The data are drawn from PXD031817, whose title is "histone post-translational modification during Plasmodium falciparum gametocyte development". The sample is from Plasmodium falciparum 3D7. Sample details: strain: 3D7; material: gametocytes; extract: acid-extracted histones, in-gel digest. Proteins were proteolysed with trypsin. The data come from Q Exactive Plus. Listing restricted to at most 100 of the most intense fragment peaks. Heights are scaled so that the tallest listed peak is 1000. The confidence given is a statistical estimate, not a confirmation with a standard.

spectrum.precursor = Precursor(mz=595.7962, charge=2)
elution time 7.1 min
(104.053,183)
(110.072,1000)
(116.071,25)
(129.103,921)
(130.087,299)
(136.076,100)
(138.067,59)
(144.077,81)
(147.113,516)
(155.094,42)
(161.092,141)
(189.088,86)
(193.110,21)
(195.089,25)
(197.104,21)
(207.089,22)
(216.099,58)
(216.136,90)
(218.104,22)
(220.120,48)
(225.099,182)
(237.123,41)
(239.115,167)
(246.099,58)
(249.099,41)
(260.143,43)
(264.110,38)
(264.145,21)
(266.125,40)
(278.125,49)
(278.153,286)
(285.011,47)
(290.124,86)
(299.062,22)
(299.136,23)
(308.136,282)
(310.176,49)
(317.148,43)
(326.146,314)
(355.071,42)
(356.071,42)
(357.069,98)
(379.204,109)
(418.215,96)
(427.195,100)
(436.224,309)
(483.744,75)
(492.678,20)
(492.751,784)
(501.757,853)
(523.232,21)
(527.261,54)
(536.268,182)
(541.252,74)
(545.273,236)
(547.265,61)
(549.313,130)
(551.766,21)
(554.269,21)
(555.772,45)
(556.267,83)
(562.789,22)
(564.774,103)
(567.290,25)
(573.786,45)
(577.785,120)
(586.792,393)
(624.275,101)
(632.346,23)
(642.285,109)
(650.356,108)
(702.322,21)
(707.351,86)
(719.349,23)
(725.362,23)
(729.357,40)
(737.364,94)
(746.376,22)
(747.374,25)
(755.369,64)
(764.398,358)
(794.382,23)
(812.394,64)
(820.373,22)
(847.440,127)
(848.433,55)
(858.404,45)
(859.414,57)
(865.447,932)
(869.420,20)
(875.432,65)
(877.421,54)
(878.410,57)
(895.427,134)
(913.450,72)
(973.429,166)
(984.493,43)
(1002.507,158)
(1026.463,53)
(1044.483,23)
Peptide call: TSHTNTIGTMK 99%
Molecular formula: C48H83N15O18S
Error: +1.4 ppm
Source protein: Gametocyte surface protein P230 (PFS230, P68874)
Species: Plasmodium falciparum
Residues whose order the peaks leave open: none
Peaks accounted for:
imm. M 104.053
imm. H 110.072
y1-H2O 129.103
y1-NH3 130.087
y1 147.113
a2 161.092
b2 189.088
int(SH-CO) 197.104
int(SH-H2O) 207.089
int(TN) 216.099
int(SH) 225.099
int(HT) 239.115
y2-H2O 260.143
y2 278.153
int(TNT-H2O) 299.136
b3-H2O 308.136
int(TNT) 317.148
b3 326.146
y3 379.204
y4-H2O 418.215
b4 427.195
y4 436.224
y9-H2O++ 492.751
y9++ 501.757
b5-H2O 523.232
y10-H2O++ 536.268
y10++ 545.273
y5 549.313
precursor-H2O++ 586.792
b6-H2O 624.275
y6-H2O 632.346
b6 642.285
y6 650.356
b7-H2O 737.364
y7-NH3 747.374
b7 755.369
y7 764.398
b8-H2O 794.382
b8 812.394
y8-H2O 847.440
y8 865.447
b9-H2O 895.427
y9-H2O 984.493
y9 1002.507
b10-H2O 1026.463
b10 1044.483